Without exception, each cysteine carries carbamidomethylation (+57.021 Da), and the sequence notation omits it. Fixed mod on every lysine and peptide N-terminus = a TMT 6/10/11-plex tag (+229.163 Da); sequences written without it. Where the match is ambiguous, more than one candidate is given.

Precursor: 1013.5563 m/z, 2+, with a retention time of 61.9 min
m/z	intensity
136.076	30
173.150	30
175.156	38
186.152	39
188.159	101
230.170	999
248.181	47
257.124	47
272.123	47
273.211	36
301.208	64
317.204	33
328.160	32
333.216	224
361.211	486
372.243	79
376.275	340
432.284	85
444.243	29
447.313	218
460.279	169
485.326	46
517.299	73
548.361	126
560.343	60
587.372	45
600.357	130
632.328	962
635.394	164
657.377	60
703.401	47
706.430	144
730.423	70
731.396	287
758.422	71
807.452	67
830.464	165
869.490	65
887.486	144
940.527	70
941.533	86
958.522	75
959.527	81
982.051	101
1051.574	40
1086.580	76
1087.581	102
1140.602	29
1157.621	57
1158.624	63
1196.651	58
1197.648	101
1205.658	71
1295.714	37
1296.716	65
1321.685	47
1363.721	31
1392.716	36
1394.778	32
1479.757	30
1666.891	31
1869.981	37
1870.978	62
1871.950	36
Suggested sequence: MVGDVVGAQAYASTAK
Chance of being right: 99%
Chemical formula: C83[13C]8H150N20[15N]2O27S; Precursor error: +0.5 ppm; Cleavages seen: 15 of 15; From protein: Interferon-induced transmembrane protein 2 (Ifitm2, Q99J93); Species: Mus musculus; Observed mass: 2025.098 Da
Fragment matches:
136.076	30	imm Y
173.150	30	?
175.156	38	?
186.152	39	?
188.159	101	?
230.170	999	cleaved tag
248.181	47	?
257.124	47	internal-GAQ
272.123	47	internal-VGD
273.211	36	?
301.208	64	?
317.204	33	?
328.160	32	internal-GAQA
333.216	224	a1
361.211	486	b1
372.243	79	?
376.275	340	y1
432.284	85	a2
444.243	29	?
447.313	218	y2
460.279	169	b2
485.326	46	?
517.299	73	b3
548.361	126	y3
560.343	60	?
587.372	45	?
600.357	130	?
632.328	962	b4
635.394	164	y4
657.377	60	?
703.401	47	a5
706.430	144	y5
730.423	70	?
731.396	287	b5
758.422	71	?
807.452	67	?
830.464	165	b6
869.490	65	y6
887.486	144	b7
940.527	70	y7
941.533	86	?
958.522	75	b8
959.527	81	b8 isotope
982.051	101	?
1051.574	40	?
1086.580	76	b9
1087.581	102	b9 isotope
1140.602	29	b10-NH3
1157.621	57	b10
1158.624	63	b10 isotope
1196.651	58	y10
1197.648	101	?
1205.658	71	?
1295.714	37	y11
1296.716	65	?
1321.685	47	?
1363.721	31	?
1392.716	36	?
1394.778	32	y12
1479.757	30	?
1666.891	31	?
1869.981	37	?
1870.978	62	?
1871.950	36	?

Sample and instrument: Species in the dataset: Homo sapiens and Mus musculus. Recorded for this sample: method: TMT isobaric labelling, high pH reversed-phase fractionation, nanoLC-MS/MS DDA; fraction: fraction 3. Protein cleavage by trypsin. The data were collected using HCD fragmentation.